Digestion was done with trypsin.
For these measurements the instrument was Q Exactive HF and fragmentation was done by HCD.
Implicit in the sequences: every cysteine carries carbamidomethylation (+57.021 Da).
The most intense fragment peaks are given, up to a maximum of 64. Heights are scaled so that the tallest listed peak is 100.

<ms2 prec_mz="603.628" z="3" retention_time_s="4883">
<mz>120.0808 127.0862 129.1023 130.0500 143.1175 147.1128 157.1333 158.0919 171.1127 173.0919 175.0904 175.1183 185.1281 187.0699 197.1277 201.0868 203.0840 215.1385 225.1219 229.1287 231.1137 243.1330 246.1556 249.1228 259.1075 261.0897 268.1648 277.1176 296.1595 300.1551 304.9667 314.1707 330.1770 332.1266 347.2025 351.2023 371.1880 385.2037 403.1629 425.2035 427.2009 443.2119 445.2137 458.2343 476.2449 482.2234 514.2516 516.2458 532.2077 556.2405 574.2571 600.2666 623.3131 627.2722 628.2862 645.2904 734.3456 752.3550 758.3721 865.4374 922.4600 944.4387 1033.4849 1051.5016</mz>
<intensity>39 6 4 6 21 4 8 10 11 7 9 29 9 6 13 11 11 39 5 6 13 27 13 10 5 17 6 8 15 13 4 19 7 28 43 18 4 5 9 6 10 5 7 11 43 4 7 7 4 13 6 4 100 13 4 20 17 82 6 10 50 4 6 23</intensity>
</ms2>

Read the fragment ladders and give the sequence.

With m/z 603.628 and charge 3+, the precursor has a neutral mass of 1807.862 Da.

The y ions, taken from the C-terminus, build up from water plus a proton (19.018):
y1 175.1183: +156.1005 = R
y2 246.1556: +71.0373 = A
y3 347.2025: +101.0469 = T
y4 476.2449: +129.0424 = E
y5 623.3131: +147.0682 = F
y6 752.3550: +129.0419 = E
y7 865.4374: +113.0824 = L/I
y8 922.4600: +57.0226 = G
y9 1051.5016: +129.0416 = E
Gap between the last y ion and the whole peptide (MH+): 757.37 = a gap of unknown composition

The b series goes from the N-terminus, and its starting value is a proton (1.007):
b2 243.1330: +242.1257 = maybe E + L/I, or K + N; order not shown
b3 314.1707: +71.0377 = A
b4 445.2137: +131.0430 = M
b5 574.2571: +129.0434 = E
b6 645.2904: +71.0333 = A
b7 758.3721: +113.0817 = L/I
b(n) 944.4387: +186.0666 = maybe W, or A + D, or E + G; order not shown

Reading, N- to C-terminus: <gap 242.1257>AMEALEGLEFETAR (unresolved stretches are given as masses). Read L as L or I.

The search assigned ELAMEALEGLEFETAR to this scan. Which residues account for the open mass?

242.1257: EL, 242.127 by calculation
The peptide's calculated mass is 1807.866 Da.

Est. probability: 99%
Fragment annotation:
623.31,y5
752.36,y6
922.46,y8
476.24,y4
347.20,y3
215.14,a2
120.08,Imm-F
175.12,y1
332.13,internal AME
243.13,b2
1051.50,y9
143.12,internal GL-28
645.29,b6
314.17,b3
734.35,y6-18
261.09,internal ME
296.16,b3-18
556.24,b5-18
246.16,y2
627.27,b6-18
300.16,internal LEG
171.11,internal GL
203.08,internal AM
201.09,internal EA
458.23,y4-18
249.12,internal EF-28
427.20,b4-18
158.09,y1-17
865.44,y7
175.09,internal AM-28
185.13,internal LA
403.16,internal AMEA
277.12,internal EF
157.13,internal LA-28
330.18,y3-17
445.21,b4
173.09,internal TA
187.07,internal EG
229.13,y2-17
574.26,b5
758.37,b7
1033.48,y9-18
443.21,internal EALE
225.12,b2-18
259.11,internal EF-18
944.44,b9